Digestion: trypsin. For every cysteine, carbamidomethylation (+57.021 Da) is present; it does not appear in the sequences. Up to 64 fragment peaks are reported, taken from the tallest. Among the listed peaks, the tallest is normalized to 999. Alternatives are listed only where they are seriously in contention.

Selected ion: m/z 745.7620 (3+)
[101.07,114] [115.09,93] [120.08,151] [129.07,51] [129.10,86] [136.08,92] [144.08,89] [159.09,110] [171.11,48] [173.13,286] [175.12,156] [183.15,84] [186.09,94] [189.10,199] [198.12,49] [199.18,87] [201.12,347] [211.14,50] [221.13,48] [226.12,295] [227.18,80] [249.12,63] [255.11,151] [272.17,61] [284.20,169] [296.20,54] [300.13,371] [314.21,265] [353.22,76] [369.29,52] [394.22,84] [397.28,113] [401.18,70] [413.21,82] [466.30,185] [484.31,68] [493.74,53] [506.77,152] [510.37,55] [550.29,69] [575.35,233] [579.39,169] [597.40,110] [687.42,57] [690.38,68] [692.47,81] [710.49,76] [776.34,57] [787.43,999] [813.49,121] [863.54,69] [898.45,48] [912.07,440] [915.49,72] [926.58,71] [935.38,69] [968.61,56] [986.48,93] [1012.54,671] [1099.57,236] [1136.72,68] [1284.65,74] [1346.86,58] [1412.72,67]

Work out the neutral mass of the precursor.
Take the m/z, subtract 1.00728, multiply what remains by 3, and you get 2234.264 Da.

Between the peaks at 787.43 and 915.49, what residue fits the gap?
With a residue mass of 128.06, glutamine (Q) matches the gap of 128.06.

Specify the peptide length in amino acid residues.
22 residues in total.

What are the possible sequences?
SILLGLLLGAGQSPQPDSSLIR, 99%

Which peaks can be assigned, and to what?
787.43 = y7, 1012.54 = y9, 201.12 = b2, 226.12 = int(PQ), 173.13 = a2, 314.21 = b3, 1099.57 = y10, 575.35 = y5, 466.30 = b5-H2O, 579.39 = b6-H2O, 284.20 = int(LLG), 175.12 = y1, 506.77 = y9++, 101.07 = imm. Q, 397.28 = int(ILLG), 597.40 = b6, 186.09 = int(GQ), 199.18 = int(IL-CO), 394.22 = y7++, 692.47 = b7-H2O, 227.18 = int(IL), 710.49 = b7, 1284.65 = y12, 915.49 = y8, 550.29 = y10++, 484.31 = b5, 690.38 = y6, 1412.72 = y14, 296.20 = b3-H2O, 129.07 = int(GA), 198.12 = int(PQ-CO), 171.11 = int(LG)

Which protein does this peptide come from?
Protoporphyrinogen oxidase (Ppox, P51175), residues 196 to 217.

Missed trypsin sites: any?
Missed sites: 0.